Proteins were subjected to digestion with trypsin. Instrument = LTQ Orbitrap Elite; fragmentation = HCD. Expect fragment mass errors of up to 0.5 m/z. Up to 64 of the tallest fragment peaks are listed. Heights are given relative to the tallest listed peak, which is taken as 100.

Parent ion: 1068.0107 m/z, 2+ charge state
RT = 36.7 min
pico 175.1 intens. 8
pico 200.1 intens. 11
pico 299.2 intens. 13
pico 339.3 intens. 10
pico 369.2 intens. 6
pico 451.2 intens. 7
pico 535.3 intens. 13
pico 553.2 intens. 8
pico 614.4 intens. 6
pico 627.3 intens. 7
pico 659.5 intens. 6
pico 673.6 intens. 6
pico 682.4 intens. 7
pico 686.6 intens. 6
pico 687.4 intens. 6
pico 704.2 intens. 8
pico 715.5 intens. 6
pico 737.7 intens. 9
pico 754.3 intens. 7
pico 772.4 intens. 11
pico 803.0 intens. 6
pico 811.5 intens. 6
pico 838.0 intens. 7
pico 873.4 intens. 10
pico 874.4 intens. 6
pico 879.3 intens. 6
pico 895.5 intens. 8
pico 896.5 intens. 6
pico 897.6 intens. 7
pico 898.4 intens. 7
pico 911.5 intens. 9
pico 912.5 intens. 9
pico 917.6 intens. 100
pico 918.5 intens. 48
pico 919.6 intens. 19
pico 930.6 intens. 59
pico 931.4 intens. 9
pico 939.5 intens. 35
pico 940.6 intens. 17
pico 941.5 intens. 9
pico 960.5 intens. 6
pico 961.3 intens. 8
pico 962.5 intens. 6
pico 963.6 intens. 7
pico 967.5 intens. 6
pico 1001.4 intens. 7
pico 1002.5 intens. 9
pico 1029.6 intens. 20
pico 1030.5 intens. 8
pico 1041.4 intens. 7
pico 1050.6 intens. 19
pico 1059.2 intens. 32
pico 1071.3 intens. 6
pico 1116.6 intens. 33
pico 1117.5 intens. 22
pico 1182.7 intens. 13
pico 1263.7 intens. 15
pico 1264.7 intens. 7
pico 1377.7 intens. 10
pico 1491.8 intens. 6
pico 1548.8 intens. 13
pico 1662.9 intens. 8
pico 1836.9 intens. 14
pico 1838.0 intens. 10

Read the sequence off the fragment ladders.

Precursor m/z 1068.0107 at 2+ works out to 2134.007 Da neutral mass.

y series | from C-terminus | start H2O + H+ (19.018):
y1 175.1: +156.1 = R
y3 451.2: +276.1 = tentatively E + F, or E + M(+15.99), or L/I + Y, order unknown
y4 614.4: +163.2 = Y
y5 715.5: +101.1 = T
y6 772.4: +56.9 = G
y7 873.4: +101.0 = T
y8 930.6: +57.2 = G
y9 1029.6: +99.0 = V
y10 1116.6: +87.0 = S
y11 1263.7: +147.1 = F
y12 1377.7: +114.0 = N
y13 1491.8: +114.1 = N
y14 1548.8: +57.0 = G
y15 1662.9: +114.1 = N
y17 1836.9: +174.0 = tentatively A + C, or S + S, order unknown
Step from the last y ion to MH+: 298.1 = a gap, left open

Reading the b ions from the N-terminus, with a proton (1.007) as the start:
b2 200.1: +199.1 = tentatively A + K/Q, order unknown
b3 299.2: +99.1 = V

Putting the steps together: (199.1 Da)V(174.0 Da)NGNNFSVGTGTY(276.1 Da)R. This is not a full sequence.

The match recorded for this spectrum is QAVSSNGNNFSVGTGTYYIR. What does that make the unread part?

The gap of 199.1 is QA, calculated 199.096.
The gap of 174.0 is SS, calculated 174.064.
The gap of 276.1 is YI, calculated 276.147.
The peptide's calculated mass is 2134.008 Da.

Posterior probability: 99%
Peak annotations: {"y8": 930.6, "y10": 1116.6, "precursor-H2O++": 1059.2, "y10 iso1": 1117.5, "y9": 1029.6, "y11": 1263.7, "y17": 1836.9, "y14": 1548.8, "b3": 299.2, "b2": 200.1, "y6": 772.4, "y12": 1377.7, "y17 iso1": 1838.0, "y7": 873.4, "y8 iso1": 931.4, "b10-NH3": 1002.5, "y13-H2O++": 737.7, "y15": 1662.9, "y1": 175.1, "y9 iso1": 1030.5, "y11 iso1": 1264.7, "b7-NH3": 627.3, "y3": 451.2, "b10-H2O": 1001.4, "y13": 1491.8, "y5": 715.5, "y7 iso1": 874.4, "y4": 614.4, "b4-NH3": 369.2}